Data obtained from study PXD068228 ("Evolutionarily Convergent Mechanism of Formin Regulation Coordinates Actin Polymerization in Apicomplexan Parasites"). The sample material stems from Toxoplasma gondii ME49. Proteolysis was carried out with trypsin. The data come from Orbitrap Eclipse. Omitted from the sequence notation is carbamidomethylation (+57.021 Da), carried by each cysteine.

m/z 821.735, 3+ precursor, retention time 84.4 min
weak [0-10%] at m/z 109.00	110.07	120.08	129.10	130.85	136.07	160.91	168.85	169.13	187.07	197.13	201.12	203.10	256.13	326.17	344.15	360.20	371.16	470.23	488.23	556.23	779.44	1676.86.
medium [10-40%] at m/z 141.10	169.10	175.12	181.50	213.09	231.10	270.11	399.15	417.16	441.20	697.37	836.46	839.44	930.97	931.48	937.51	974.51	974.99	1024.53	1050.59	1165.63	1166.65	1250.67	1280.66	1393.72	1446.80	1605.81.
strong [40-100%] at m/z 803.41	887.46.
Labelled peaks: {"y1 +R": 175.12, "y6": 779.44, "y7 +G": 836.46, "y8 +T": 937.51, "y9 +L": 1050.59, "y10 +D": 1165.63, "y11 +D": 1280.66, "y12 +I": 1393.72, "y12++": 697.37, "y14 +PD": 1605.81, "y14++": 803.41, "y15 +A": 1676.86, "y16++ +P": 887.46, "y17++ +S": 930.97, "b2 +AD": 187.07, "b4 +TE": 417.16, "b3-H2O": 270.11, "b4-H2O": 399.15, "int(PA-CO)": 141.10, "int(PA)": 169.10, "int(TE-CO)": 203.10, "int(PD)": 213.09, "int(TE)": 231.10, "int(SPA)": 256.13, "int(PDID)": 441.20, "int(PDIDD)": 556.23, "imm F": 120.08, "y17++ 13C": 931.48}
Leading candidate: ADTEVSSPAPDIDDLTGFSELKR
Confidence in the match: 0.99
Modifications: none | Calculated mass: 2462.1813 Da | Share of listed intensity explained: 73% | Cleavages seen: 14 of 22